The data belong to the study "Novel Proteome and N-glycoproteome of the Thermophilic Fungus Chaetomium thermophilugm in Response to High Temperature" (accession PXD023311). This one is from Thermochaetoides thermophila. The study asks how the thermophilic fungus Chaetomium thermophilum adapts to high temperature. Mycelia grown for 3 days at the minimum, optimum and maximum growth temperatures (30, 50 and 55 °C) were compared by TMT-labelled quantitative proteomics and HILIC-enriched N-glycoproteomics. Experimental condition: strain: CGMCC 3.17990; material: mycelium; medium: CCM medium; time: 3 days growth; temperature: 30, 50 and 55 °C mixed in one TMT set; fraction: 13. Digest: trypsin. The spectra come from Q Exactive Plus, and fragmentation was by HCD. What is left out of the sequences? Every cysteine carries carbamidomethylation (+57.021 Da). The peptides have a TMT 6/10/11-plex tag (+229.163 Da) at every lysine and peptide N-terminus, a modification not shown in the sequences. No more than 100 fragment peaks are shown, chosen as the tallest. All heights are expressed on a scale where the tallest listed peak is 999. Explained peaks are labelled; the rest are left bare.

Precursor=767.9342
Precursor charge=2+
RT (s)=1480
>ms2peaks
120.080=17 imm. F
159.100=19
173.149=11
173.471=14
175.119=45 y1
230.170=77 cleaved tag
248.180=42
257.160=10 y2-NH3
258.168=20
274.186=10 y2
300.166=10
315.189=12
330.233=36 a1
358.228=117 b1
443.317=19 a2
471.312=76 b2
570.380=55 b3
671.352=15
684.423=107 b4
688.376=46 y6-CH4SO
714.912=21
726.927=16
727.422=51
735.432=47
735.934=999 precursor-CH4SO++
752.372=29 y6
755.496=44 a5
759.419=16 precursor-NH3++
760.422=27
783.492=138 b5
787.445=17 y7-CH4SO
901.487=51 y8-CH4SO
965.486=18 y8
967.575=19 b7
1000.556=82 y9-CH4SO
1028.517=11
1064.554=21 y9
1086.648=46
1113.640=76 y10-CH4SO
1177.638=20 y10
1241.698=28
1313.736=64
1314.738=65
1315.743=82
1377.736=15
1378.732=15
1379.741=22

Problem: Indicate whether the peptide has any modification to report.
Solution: Yes; oxidation on M9.

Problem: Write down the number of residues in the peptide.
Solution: Residue count: 11.

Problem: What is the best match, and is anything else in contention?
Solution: QIVNVPSFM(ox)VR
Match probability: 0.99